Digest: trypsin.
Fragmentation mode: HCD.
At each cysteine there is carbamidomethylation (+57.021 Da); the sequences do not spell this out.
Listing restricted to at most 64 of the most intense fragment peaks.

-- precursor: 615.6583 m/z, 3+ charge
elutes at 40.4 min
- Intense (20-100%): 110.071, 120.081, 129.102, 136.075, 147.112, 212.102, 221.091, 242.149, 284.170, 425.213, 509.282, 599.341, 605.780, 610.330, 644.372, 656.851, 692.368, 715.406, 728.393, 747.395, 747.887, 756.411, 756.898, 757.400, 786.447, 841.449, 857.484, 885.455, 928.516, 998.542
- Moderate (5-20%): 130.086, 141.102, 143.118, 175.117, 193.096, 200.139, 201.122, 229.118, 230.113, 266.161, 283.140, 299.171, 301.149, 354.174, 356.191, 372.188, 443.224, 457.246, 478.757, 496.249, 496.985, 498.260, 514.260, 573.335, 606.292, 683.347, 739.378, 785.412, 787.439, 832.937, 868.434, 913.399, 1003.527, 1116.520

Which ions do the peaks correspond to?
Imm-H 110.071 | Imm-F 120.081 | y1-H2O 129.102 | y1-NH3 130.086 | Imm-Y 136.075 | y1 147.112 | a2 193.096 | internal AK 200.139 | b2 221.091 | internal IQ 242.149 | y2-H2O 266.161 | y2 284.170 | internal GIQ 299.171 | y7^2+ 443.224 | y4 509.282 | y10^2+ 599.341 | y5 610.330 | y11^2+ 656.851 | y12^2+ 692.368 | y6-H2O 739.378 | y13-H2O^2+ 747.395 | y13-NH3^2+ 747.887 | y13^2+ 756.411 | y6 757.400 | y15-NH3^2+ 832.937 | y15^2+ 841.449 | y7-NH3 868.434 | y7 885.455 | y8 998.542

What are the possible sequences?
1. YGIQADAKLQFTPQHK [0.99]

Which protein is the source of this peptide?
Fermitin family homolog 2 (FERMT2, Q96AC1), residues 82 to 97.

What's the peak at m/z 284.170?
At m/z 284.170: y2, corresponding to the last 2 residues (HK), charge 1+.

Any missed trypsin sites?
Cleavage did not occur after K8; the total is 1.